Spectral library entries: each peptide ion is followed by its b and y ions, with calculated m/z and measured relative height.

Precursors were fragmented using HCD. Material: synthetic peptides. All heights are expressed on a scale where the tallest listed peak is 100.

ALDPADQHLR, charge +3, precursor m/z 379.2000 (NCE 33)
```text
175.119   47 [y1+]
185.128   35 [b2+]
213.135   4 [y3++]
277.164   4 [y4++]
288.203   29 [y2+]
300.155   7 [b3+]
334.677   11 [y5++]
370.196   20 [y6++]
418.722   85 [y7++]
425.262   34 [y3+]
476.236   5 [y8++]
553.320   66 [y4+]
668.347   86 [y5+]
739.385   100 [y6+]
836.437   10 [y7+]
```

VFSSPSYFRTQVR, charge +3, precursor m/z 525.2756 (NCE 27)
```text
247.144   8 [b2+]
577.309   11 [y9++]
620.825   9 [y10++]
664.341   100 [y11++]
737.875   24 [y12++]
```

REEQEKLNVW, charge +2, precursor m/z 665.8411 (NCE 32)
```text
205.097   35 [y1+]
286.151   7 [b2+]
304.166   25 [y2+]
400.698   7 [b6++]
415.194   15 [b3+]
457.241   26 [b7++]
514.262   90 [b8++]
543.252   31 [b4+]
563.796   85 [b9++]
659.388   5 [y5+]
672.295   100 [b5+]
800.390   65 [b6+]
913.474   46 [b7+]
916.489   3 [y7+]
1027.517   36 [b8+]
1126.585   6 [b9+]
```